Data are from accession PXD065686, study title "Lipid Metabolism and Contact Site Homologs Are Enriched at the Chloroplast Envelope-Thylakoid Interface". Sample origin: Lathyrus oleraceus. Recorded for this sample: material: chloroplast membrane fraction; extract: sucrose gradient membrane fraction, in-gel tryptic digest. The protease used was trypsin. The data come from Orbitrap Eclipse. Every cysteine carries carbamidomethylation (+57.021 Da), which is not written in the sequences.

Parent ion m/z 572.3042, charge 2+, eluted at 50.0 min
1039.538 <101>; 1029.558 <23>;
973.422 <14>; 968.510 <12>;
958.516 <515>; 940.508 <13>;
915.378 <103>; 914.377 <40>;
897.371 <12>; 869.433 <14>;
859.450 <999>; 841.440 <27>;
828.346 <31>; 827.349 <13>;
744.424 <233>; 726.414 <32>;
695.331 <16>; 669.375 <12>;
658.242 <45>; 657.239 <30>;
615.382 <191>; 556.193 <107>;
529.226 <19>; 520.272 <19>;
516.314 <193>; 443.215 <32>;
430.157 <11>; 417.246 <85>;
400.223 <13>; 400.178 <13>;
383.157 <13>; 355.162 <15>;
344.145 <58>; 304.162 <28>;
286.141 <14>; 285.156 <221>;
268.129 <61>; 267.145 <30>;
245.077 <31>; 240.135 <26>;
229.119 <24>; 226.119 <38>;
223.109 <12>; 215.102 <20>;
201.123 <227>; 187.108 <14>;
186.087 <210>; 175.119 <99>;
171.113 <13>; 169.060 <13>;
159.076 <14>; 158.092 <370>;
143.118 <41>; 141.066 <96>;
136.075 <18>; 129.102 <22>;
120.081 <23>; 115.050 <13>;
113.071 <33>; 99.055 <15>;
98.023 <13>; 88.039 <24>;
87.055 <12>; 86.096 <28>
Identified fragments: y_1 +R (175.119), y_2 +E (304.162), y_3 +L (417.246), y_4 +V (516.314), y_5 +V (615.382), y_6 +E (744.424), y_7 +D (859.450), y_8 +V (958.516), y_9 +A (1029.558), b_2 +NA (186.087), b_3 +V (285.156), b_5 +DE (529.226), y_3-NH3 (400.223), y_6-H2O (726.414), y_7-H2O (841.440), y_8-H2O (940.508), b_2-NH3 (169.060), b_3-H2O (267.145), b_3-NH3 (268.129), b_4-NH3 (383.157), a_1 (87.055), a_2 (158.092), internal AV-CO (143.118), internal AV (171.113), internal VD-CO (187.108), internal EV-CO (201.123), internal VD (215.102), internal EV (229.119), internal DE (245.077), internal AVD (286.141), internal VDE (344.145), internal VDEV (443.215), imm L/I (86.096), imm D (88.039)
Likeliest peptide: NAVDEVVLER [99%]
Formula: C48H82N14O18
Error: +0.6 ppm
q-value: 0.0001
Protein's organism: Pisum sativum
Neutral mass: 1142.594 Da